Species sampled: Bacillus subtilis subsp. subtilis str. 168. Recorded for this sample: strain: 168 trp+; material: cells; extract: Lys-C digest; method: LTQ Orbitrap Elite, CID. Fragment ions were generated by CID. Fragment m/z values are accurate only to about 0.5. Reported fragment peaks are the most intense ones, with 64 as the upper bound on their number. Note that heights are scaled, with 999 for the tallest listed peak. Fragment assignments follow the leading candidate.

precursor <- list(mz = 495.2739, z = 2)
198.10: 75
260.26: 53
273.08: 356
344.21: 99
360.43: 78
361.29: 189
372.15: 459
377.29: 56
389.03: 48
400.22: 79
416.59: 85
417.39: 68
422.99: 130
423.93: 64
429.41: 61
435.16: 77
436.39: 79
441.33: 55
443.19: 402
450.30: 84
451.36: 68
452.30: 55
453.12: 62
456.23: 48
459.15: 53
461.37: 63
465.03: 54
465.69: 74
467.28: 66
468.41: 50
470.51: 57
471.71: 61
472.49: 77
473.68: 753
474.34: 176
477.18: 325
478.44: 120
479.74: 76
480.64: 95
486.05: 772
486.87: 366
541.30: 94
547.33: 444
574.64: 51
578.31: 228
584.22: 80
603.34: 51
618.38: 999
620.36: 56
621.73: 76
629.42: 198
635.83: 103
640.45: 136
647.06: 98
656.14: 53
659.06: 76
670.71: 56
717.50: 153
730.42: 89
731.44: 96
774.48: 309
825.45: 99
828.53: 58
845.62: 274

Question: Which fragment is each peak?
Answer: {"260.26": "y2 +IK", "361.29": "y3 +T", "547.33": "y4 +W", "618.38": "y5 +A", "717.50": "y6 +V", "774.48": "y7 +G", "845.62": "y8 +A", "273.08": "b3 +[Carbamyl]-TAG", "372.15": "b4 +V", "443.19": "b5 +A", "629.42": "b6 +W", "730.42": "b7 +T", "828.53": "y8-NH3", "198.10": "b2-H2O", "825.45": "b8-H2O", "344.21": "y3-NH3 or a4", "486.05": "p-H2O^2"}

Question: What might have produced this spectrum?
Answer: [Carbamyl]-TAGVAWTIK, probability 0.90

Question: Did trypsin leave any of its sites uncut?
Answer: Missed sites: 0.

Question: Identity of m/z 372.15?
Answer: The peak at m/z 372.15 belongs to b4, i.e. the first 4 residues (TAGV), charge 1+.

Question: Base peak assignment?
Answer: The peak at m/z 618.38 comes from y5, that is, the last 5 residues (AWTIK), charge 1+.